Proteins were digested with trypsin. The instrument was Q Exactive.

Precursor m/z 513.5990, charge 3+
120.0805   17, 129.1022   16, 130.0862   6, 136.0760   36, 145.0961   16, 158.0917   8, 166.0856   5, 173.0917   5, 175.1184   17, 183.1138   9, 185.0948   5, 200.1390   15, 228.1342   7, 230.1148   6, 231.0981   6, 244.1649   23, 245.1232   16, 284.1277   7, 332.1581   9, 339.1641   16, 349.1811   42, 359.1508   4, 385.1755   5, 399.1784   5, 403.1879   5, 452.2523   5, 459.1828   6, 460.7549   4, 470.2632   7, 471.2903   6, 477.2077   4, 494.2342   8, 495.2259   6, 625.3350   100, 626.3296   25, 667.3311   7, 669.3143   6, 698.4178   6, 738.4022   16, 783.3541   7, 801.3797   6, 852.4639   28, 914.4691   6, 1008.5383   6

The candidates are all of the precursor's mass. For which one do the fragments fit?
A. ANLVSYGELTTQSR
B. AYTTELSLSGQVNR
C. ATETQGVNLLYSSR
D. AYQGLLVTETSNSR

Option C. How many b and y ions match? 1 for A, 1 for B, 10 for C and 1 for D.

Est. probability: 0.99
Fragment ions:
ion	m/z
Imm-Y	136.0760
a2	145.0961
y1-NH3	158.0917
b2	173.0917
y1	175.1184
internal NL-CO	200.1390
internal NL	228.1342
internal TQ	230.1148
internal TE	231.0981
y2-NH3	245.1232
b3-H2O	284.1277
y3-NH3	332.1581
y3	349.1811
b4-H2O	385.1755
b4	403.1879
y4-H2O	494.2342
y4-NH3	495.2259
y5	625.3350
b7-H2O	669.3143
y6	738.4022
b8-H2O	783.3541
b8	801.3797
y7	852.4639
b9	914.4691
y9	1008.5383